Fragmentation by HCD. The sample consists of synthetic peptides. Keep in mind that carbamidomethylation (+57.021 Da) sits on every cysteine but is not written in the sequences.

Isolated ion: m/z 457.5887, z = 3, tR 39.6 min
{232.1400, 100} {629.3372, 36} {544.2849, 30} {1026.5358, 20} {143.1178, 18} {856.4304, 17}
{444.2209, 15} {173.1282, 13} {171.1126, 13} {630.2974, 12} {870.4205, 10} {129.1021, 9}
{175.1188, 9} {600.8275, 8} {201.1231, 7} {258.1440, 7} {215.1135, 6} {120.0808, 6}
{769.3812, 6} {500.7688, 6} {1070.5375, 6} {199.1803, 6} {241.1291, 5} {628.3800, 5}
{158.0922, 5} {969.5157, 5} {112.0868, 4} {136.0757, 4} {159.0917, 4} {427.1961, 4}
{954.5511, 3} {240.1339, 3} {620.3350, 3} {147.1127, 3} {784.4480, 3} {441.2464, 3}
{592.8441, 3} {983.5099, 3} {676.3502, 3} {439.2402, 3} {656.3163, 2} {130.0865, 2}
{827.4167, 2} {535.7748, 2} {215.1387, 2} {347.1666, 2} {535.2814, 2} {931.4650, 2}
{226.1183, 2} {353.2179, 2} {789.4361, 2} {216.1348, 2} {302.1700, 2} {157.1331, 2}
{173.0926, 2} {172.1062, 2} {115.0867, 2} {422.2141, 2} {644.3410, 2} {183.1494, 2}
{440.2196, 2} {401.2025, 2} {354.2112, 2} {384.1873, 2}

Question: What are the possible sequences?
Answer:
  LGISLTRWPDGR (99%)

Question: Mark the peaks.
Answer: 175.1188 = y1; 232.1400 = y2; 347.1666 = y3; 444.2209 = y4; 630.2974 = y5; 500.7688 = y8++; 544.2849 = y9++; 600.8275 = y10++; 629.3372 = y11++; 171.1126 = b2; 158.0922 = y1-NH3; 215.1135 = y2-NH3; 427.1961 = y4-NH3; 870.4205 = y7-NH3; 983.5099 = y8-NH3; 1070.5375 = y9-NH3; 535.2814 = y9-H2O++; 535.7748 = y9-NH3++; 620.3350 = y11-H2O++; 353.2179 = b4-H2O; 143.1178 = a2; 173.1282 = internal-IS-CO; 201.1231 = internal-IS; 215.1387 = internal-LT; 240.1339 = internal-GIS-H2O; 258.1440 = internal-GIS; 302.1700 = internal-SLT; 112.0868 = immonium R-NH3; 159.0917 = immonium W

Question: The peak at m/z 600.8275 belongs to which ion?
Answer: That peak, m/z 600.8275, is y10++: the last 10 residues (ISLTRWPDGR), charge 2+.